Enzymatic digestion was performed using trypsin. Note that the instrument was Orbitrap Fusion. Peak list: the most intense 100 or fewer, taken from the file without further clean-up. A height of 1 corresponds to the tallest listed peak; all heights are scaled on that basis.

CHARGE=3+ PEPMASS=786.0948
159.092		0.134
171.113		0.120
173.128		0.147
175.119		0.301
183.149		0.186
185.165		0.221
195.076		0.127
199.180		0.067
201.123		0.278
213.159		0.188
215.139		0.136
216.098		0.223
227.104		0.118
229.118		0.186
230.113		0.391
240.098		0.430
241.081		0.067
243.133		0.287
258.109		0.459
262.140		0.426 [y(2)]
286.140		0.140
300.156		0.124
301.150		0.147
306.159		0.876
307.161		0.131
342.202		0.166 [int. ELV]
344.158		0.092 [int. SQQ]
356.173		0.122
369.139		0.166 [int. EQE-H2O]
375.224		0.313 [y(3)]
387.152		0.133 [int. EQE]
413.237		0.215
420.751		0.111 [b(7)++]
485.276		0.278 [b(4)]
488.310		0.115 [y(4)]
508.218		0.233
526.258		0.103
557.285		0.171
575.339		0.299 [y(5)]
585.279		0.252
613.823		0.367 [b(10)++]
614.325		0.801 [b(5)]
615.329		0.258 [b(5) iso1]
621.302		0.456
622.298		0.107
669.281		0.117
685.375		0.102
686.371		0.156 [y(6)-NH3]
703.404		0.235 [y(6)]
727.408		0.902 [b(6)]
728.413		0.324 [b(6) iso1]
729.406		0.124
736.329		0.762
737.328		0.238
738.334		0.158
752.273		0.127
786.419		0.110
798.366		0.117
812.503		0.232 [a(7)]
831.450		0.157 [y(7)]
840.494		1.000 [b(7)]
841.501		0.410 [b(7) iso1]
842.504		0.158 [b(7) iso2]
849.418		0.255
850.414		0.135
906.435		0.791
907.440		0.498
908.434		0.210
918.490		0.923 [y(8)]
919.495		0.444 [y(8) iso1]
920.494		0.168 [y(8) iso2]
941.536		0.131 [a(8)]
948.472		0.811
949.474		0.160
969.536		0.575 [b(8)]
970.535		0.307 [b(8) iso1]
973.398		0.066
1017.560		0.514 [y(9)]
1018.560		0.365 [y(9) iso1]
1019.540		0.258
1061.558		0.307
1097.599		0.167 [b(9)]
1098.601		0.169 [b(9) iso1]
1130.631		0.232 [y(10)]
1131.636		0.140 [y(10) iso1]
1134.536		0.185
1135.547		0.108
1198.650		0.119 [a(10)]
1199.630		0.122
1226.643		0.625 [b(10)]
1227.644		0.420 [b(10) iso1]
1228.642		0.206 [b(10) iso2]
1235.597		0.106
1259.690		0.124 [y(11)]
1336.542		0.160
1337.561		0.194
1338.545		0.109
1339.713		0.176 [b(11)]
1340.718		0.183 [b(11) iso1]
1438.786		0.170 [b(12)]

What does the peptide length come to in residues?
Residue count: 20.

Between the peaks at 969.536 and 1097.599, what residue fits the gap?
The difference is 128.063, which corresponds to glutamine (Q), residue mass 128.059.

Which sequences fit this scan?
RSQLELIEQELVSQQSLLDK, secure, 99%
Likely also present: TQAFHPMC(+57.02)FTDLGIDLSDMR, 3+, precursor 785.69. Ions: y(1) at 175.119, b(2) at 230.113, b(3) at 301.150, y(2) at 306.159, y(4) at 508.218, b(5) at 585.279, y(5) at 621.302, y(6) at 736.329, y(7) at 849.418, y(8) at 906.435, b(8) at 973.398, y(11) at 1235.597, b(11) at 1336.542